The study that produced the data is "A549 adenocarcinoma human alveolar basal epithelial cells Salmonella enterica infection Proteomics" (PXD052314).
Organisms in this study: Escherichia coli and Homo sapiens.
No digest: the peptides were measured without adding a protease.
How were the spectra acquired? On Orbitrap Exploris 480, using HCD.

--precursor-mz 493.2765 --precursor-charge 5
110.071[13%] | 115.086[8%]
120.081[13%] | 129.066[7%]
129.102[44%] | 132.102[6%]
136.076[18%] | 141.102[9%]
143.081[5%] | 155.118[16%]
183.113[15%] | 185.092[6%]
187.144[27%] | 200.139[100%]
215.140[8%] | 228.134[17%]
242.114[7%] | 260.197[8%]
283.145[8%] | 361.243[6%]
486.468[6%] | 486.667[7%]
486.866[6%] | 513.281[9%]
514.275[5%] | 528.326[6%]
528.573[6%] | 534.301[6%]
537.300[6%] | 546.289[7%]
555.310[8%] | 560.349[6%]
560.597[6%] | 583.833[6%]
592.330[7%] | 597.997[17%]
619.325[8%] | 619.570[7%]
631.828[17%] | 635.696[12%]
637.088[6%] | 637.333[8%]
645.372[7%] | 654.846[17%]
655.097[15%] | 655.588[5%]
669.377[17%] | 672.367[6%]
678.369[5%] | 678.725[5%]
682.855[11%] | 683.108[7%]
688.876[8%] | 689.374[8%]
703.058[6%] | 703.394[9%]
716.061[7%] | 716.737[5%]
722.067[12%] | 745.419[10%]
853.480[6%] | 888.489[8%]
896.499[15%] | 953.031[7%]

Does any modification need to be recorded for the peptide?
No, nothing to report.

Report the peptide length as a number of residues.
22 residues.

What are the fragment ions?
110.071 [imm. H], 120.081 [imm. F], 129.066 [internal AG], 132.102 [y1], 187.144 [internal TL-CO], 200.139 [a2], 215.140 [internal TL], 228.134 [b2], 260.197 [y2], 361.243 [y3], 513.281 [y8²⁺], 514.275 [internal HFTK], 597.997 [y15³⁺], 635.696 [y16³⁺], 645.372 [y5], 669.377 [y17³⁺], 688.876 [y11²⁺], 689.374 [y11²⁺ 13C], 703.058 [y18³⁺], 703.394 [y18³⁺ 13C], 722.067 [y19³⁺], 745.419 [y12²⁺], 888.489 [y7], 896.499 [y15²⁺], 953.031 [y16²⁺]

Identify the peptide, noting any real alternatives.
- NIAGTTLSSKLLTHHKDHFTKL, near certain, 99%

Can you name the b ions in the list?
b2.